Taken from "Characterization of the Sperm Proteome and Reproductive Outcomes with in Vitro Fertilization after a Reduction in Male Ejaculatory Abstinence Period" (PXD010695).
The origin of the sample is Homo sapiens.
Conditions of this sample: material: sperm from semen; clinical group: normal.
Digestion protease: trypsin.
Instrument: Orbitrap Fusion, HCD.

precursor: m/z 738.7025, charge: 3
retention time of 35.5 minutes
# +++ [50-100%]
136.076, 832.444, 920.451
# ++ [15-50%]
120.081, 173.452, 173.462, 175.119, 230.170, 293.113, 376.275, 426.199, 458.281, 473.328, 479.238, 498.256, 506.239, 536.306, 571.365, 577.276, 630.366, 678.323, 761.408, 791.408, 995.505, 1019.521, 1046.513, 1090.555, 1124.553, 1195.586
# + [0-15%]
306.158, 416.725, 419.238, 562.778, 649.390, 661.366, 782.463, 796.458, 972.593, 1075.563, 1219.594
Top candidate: [TMT6plex]-IASEMAYEAVELTAAEMR
Conf.: 99%
Mods: a TMT 6/10/11-plex tag on the N-terminus; Precursor mass error: -2.4 ppm; Intensity explained: 64%; Bonds covered: 13 of 17; Precursor neutral mass: 2213.086 Da
Interpreted peaks: 136.076 immonium Y | 175.119 y1 | 230.170 cleaved tag | 293.113 YE internal | 306.158 y2 | 473.328 a3 | 506.239 y4 | 577.276 y5 | 630.366 b4 | 678.323 y6 | 761.408 b5 | 791.408 y7 | 832.444 b6 | 920.451 y8 | 995.505 b7 | 1019.521 y9 | 1090.555 y10 | 1124.553 b8 | 1195.586 b9 | 1219.594 y11